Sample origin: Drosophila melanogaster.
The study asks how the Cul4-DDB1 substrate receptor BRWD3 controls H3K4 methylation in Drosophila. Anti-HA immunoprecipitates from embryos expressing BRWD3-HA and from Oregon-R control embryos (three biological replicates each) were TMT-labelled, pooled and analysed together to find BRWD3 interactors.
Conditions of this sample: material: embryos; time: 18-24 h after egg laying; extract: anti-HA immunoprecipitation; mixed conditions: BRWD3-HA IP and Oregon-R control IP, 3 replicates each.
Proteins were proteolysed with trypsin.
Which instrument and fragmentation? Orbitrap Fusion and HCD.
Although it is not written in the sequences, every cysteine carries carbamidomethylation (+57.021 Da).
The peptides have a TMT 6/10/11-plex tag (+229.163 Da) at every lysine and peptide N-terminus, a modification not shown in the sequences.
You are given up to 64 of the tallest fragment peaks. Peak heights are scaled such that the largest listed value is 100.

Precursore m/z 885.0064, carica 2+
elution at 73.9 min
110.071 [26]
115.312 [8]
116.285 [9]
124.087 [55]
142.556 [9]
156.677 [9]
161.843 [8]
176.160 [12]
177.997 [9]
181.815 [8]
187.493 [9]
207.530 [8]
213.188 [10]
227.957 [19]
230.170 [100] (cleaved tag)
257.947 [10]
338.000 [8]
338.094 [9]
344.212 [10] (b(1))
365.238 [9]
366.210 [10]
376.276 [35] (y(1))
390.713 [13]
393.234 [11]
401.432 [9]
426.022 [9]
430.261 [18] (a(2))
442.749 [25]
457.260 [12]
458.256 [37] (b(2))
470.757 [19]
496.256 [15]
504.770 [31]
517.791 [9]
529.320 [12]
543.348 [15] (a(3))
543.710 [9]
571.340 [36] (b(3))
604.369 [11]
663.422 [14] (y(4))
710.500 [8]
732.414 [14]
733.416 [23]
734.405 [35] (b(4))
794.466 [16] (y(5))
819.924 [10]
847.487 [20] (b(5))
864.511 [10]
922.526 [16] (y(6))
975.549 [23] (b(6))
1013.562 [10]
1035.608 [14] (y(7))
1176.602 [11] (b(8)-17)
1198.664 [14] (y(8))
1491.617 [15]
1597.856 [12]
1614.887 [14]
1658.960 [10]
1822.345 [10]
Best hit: NNLYLQMSSLK (confidence 99%)
Modifications: only the fixed ones
Calculated mass: 1767.9959 Da
Precursor mass error: +1.3 ppm
Share of listed intensity explained: 42%
Bonds covered: 8 of 10
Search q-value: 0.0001
Precursor neutral mass: 1767.998 Da